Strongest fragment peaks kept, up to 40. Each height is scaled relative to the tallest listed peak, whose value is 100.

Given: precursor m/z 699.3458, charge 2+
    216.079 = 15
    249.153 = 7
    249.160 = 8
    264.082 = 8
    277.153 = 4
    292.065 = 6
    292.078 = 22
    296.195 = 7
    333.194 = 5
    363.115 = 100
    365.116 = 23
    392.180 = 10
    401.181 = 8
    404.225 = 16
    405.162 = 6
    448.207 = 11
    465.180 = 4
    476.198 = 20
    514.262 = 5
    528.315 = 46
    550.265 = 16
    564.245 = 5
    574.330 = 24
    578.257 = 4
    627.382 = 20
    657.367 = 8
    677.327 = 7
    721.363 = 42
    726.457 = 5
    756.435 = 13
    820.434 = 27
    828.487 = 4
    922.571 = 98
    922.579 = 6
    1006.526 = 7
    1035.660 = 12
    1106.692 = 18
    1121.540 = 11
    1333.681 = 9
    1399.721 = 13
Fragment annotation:
y4	404.225
y6 +GL	574.330
y7 +M[+15.9949]	721.363
y8 +V	820.434
y9 +W	1006.526
y10 +D	1121.540
b2 +LY	277.153
b3 +D	392.180
b4 +W	578.257
b5 +V	677.327
y7-CH4SO	657.367
y8-CH4SO	756.435
a2	249.160
a4	550.265
int. DWV	401.181
int. YDWV	564.245
Peptide matches: {"LYDWVM[+15.9949]GLAASR": "99%"}
Chemical formula: C63H96N16O18S
Explained intensity: 31%
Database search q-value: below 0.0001
Organism: Caulobacter vibrioides
Neutral mass: 1396.677 Da
Residues whose order the peaks leave open: L1-Y2, G7-L8, A9-R12
Probable co-eluting peptide: C[+57.0215]MALPVVVPVGQK (2+, m/z 699.38): b2 292.078, b3 363.115, b4 476.198, y5 528.315, y6 627.382, y9 922.571, y10 1035.660, y11 1106.692

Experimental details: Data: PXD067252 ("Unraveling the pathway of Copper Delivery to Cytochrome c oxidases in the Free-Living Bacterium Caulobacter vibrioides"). The sample was prepared from Caulobacter vibrioides NA1000. Conditions of this sample: strain: NA1000; material: whole cells. Protein cleavage by trypsin. Spectra from timsTOF Pro.